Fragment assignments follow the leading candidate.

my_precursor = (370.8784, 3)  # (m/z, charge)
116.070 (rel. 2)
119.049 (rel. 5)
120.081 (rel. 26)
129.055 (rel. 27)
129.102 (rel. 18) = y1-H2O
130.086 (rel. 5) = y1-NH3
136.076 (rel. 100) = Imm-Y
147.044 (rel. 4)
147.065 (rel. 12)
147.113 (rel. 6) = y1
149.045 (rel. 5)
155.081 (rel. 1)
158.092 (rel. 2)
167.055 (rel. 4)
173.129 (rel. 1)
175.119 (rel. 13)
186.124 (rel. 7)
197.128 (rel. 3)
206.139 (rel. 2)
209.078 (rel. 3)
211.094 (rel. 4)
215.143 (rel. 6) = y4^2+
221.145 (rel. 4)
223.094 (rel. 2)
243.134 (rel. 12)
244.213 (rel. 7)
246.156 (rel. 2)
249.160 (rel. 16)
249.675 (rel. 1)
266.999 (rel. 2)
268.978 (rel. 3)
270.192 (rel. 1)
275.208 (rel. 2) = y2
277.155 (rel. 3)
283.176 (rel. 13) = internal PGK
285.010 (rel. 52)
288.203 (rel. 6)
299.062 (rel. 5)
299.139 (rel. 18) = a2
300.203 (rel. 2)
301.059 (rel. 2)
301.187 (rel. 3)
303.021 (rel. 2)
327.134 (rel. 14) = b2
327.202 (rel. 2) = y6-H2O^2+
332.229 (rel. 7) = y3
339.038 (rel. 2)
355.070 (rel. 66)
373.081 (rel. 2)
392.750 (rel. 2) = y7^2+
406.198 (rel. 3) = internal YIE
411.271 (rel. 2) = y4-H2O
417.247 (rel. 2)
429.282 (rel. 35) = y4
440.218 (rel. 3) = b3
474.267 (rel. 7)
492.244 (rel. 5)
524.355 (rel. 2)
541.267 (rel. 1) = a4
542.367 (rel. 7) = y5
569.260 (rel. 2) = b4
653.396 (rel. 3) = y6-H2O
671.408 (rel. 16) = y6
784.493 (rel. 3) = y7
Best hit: YYIELPGKK (high, 99%)
Explained intensity: 45%; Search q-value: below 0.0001; From protein: Phosphoglucomutase/phosphomannomutase family protein (EHI_185280, C4M3Z6); Protein's organism: Entamoeba histolytica; Neutral mass: 1109.613 Da; Order not fixed by the main ion series: none

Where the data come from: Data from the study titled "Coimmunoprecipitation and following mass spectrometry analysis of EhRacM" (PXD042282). Species sampled: Entamoeba histolytica HM-1:IMSS. The sample: strain: HM-1:IMSS; material: trophozoites; genotype: HA-EhRacM overexpression; treatment: DSP crosslinking; medium: BIS medium; extract: anti-HA co-immunoprecipitation eluate. Peptides were produced with trypsin as the protease. Mass spectrometer: Orbitrap Fusion Lumos.